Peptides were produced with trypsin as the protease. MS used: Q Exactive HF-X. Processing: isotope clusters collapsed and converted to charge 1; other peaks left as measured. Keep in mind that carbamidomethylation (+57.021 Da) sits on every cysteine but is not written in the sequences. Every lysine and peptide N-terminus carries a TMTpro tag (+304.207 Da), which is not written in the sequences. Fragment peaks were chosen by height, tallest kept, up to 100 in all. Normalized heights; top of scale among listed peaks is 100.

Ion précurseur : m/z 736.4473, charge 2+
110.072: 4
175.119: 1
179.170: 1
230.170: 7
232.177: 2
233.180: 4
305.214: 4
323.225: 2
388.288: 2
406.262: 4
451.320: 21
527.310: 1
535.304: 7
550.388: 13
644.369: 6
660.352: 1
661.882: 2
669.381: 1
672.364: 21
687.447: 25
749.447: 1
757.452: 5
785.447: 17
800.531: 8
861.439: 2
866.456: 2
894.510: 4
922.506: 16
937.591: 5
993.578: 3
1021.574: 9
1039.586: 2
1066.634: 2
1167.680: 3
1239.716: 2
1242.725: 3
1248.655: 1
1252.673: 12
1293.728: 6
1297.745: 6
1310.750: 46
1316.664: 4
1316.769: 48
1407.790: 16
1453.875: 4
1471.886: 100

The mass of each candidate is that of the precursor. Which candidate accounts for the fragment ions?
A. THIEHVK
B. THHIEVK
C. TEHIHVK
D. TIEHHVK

Answer: C
Matched b and y ions per candidate: 8 for A, 6 for B, 12 for C and 8 for D.

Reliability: very strong, 99%
Ion assignments: 110.07: imm H | 305.21: tag ion | 406.26: b1 | 451.32: y1 | 535.30: b2 | 550.39: y2 | 644.37: a3 | 672.36: b3 | 687.45: y3 | 757.45: a4 | 785.45: b4 | 800.53: y4 | 894.51: a5 | 922.51: b5 | 937.59: y5 | 993.58: a6 | 1021.57: b6 | 1066.63: y6 | 1471.89: precursor